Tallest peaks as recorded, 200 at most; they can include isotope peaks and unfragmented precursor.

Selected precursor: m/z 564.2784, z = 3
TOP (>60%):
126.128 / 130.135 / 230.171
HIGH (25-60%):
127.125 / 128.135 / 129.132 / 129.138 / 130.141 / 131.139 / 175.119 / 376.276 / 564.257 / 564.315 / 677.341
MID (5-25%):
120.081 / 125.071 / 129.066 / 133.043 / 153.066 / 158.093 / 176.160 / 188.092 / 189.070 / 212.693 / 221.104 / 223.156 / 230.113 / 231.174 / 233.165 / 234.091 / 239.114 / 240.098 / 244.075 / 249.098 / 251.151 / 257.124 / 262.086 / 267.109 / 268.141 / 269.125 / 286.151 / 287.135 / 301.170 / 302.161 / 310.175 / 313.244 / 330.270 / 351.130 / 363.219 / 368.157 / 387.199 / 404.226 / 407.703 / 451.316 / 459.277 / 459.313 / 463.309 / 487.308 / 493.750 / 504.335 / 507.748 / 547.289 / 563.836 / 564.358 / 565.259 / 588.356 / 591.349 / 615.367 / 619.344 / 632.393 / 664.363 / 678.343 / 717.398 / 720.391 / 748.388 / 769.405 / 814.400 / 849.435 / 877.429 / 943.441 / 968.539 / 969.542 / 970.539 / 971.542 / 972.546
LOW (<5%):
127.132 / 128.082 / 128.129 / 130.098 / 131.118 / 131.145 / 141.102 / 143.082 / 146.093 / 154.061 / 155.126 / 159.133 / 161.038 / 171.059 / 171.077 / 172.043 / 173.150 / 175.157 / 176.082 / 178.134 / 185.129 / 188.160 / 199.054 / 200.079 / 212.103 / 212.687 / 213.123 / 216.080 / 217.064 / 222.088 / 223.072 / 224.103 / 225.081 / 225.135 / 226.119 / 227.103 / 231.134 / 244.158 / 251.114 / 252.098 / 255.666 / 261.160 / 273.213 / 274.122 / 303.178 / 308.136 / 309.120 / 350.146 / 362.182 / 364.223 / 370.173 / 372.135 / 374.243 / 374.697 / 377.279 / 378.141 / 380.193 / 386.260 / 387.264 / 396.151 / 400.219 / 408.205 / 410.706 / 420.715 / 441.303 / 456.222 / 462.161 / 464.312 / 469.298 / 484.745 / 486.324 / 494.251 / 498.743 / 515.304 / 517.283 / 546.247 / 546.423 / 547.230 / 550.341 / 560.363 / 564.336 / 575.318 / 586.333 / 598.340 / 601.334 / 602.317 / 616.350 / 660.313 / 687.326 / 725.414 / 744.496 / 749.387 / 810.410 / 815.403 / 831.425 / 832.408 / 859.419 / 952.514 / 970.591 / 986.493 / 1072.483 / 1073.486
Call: C[Carbamidomethyl]TK[TMT6plex]EEHLC[Carbamidomethyl]TQR
Assignment confidence: high
Molecular formula: C65[13C]4H116N21[15N]O23S2; Theoretical neutral mass: 1689.8130 Da; Intensity explained: 56%; Backbone bonds with an ion: 8 of 10; Stretches of unproven order: C1-T2, L7-C8
Assigned peaks: 230.171 [cleaved tag], 126.128 [reporter ion], 130.135 [reporter ion], 129.132 [reporter ion], 129.138 [reporter ion], 175.119 [y1+], 128.135 [reporter ion], 127.125 [reporter ion], 130.141 [reporter ion], 131.139 [reporter ion], 677.341 [y5+], 814.400 [y6+], 133.043 [a1+], 234.091 [a2+], 748.388 [b4+], 301.170 [b3-H2O++], 158.093 [y1-NH3+], 286.151 [y2-NH3+], 404.226 [y3+], 588.356 [internal-TK[TMT6plex]E], 507.748 [b6++], 678.343 [y5+ M+1], 849.435 [a5+], 720.391 [a4+], 877.429 [b5+], 407.703 [y6++], 943.441 [y7+], 310.175 [b3++], 619.344 [b3+], 262.086 [b2+], 244.075 [b2-H2O+], 231.174 [cleaved tag M+1], 717.398 [internal-TK[TMT6plex]EE], 387.199 [y3-NH3+], 591.349 [a3+], 815.403 [y6+ M+1], 1072.483 [y8+], 274.122 [y4-NH3++], 547.230 [y4-NH3+], 660.313 [y5-NH3+], 598.340 [internal-K[TMT6plex]EE-H2O], 362.182 [internal-EHL-H2O], 378.141 [internal-EEH-H2O], 616.350 [internal-K[TMT6plex]EE], 546.247 [y4-H2O+], 396.151 [internal-EEH], 128.129 [reporter ion], 601.334 [b3-H2O+], 303.178 [y2+], 408.205 [y6++ M+1], 380.193 [internal-EHL], 1073.486 [y8+ M+1], 374.697 [b4++], 498.743 [b6-H2O++], 749.387 [b4+ M+1], 859.419 [b5-H2O+], 602.317 [b3-NH3+], 131.145 [reporter ion], 127.132 [reporter ion]

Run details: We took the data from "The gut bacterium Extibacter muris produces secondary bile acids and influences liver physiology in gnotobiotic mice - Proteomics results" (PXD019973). Sample from Mus musculus. For digestion, trypsin was used. Spectra were acquired on Q Exactive HF.